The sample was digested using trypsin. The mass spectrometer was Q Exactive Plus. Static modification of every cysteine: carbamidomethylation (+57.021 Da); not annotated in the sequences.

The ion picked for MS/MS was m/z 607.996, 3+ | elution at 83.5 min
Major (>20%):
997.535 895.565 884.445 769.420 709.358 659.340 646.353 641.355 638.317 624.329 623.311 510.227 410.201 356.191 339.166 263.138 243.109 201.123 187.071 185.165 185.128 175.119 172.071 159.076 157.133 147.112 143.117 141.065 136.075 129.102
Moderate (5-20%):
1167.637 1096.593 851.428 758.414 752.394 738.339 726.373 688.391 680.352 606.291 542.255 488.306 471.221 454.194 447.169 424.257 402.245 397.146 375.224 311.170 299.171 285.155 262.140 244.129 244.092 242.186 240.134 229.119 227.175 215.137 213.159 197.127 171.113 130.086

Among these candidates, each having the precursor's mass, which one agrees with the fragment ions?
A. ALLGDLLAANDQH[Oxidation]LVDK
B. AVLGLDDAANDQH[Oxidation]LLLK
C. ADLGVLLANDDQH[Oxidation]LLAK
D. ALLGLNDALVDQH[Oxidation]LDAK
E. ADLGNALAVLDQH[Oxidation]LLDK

Candidate E: ADLGNALAVLDQH[Oxidation]LLDK.

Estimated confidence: 0.90
Fragment ions:
m/z 147.11: y1
m/z 262.14: y2
m/z 375.22: y3
m/z 488.31: y4
m/z 641.36: y5
m/z 769.42: y6
m/z 884.45: y7
m/z 997.54: y8
m/z 1096.59: y9
m/z 1167.64: y10
m/z 187.07: b2
m/z 471.22: b5
m/z 542.26: b6
m/z 726.37: b8
m/z 129.10: y1-H2O
m/z 130.09: y1-NH3
m/z 244.13: y2-H2O
m/z 624.33: y5-NH3
m/z 752.39: y6-NH3
m/z 339.17: b4-H2O
m/z 454.19: b5-NH3
m/z 638.32: b7-NH3
m/z 709.36: b8-NH3
m/z 159.08: a2
m/z 243.11: int(GNA)
m/z 285.16: int(LGN)
m/z 299.17: int(NAL)
m/z 356.19: int(LGNA)
m/z 397.15: int(DQH[Oxidation])
m/z 510.23: int(LDQH[Oxidation])